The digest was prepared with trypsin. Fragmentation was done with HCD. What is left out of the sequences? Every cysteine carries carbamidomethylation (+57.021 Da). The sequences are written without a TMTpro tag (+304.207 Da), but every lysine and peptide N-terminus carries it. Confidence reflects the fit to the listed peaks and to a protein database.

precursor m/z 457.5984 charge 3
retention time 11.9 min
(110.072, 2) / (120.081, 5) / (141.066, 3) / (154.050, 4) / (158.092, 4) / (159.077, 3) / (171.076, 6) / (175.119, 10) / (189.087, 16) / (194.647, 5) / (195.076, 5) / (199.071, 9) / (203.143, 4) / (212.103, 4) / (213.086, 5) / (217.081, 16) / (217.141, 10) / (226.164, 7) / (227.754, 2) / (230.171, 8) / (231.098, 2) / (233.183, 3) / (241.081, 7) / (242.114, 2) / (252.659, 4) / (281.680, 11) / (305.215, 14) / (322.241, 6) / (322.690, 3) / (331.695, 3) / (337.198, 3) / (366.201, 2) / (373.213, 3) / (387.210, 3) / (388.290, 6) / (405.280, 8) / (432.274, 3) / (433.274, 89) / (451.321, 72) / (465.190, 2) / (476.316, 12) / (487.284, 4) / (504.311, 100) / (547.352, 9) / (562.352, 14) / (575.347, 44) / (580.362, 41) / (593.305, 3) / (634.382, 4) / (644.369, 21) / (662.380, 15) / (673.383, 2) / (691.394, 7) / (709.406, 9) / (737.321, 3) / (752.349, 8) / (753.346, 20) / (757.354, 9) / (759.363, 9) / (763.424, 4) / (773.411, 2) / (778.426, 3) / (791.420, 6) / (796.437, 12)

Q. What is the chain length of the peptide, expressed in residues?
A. 7 residues long.

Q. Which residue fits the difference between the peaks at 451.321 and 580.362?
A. Observed difference: 129.041. Matching residue: glutamate (E). Residue mass: 129.043.

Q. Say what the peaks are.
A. 141.066 (int. AS-H2O); 159.077 (int. AS); 189.087 (int. SE-CO); 199.071 (int. SE-H2O); 217.081 (int. SE); 226.164 (y1^2+); 281.680 (y2-H2O^2+); 305.215 (tag ion); 405.280 (a1); 433.274 (b1); 451.321 (y1); 476.316 (a2); 487.284 (b2-NH3); 504.311 (b2); 547.352 (a3); 562.352 (y2-H2O); 575.347 (b3); 580.362 (y2); 634.382 (a4); 644.369 (b4-H2O); 662.380 (b4); 691.394 (y3-H2O); 709.406 (y3); 763.424 (a5); 773.411 (b5-H2O); 778.426 (y4-H2O); 791.420 (b5); 796.437 (y4)

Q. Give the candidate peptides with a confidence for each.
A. QAASEEK (confidence 0.99)

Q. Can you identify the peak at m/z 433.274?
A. You are looking at b1 at m/z 433.274, which corresponds to the first residue (Q), charge 1+.

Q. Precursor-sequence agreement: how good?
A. +2.6 ppm, based on a calculated m/z of 457.5972.

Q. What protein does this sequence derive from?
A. NF-kappa-B essential modulator (IKBKG, Q9Y6K9), residues 218 to 224.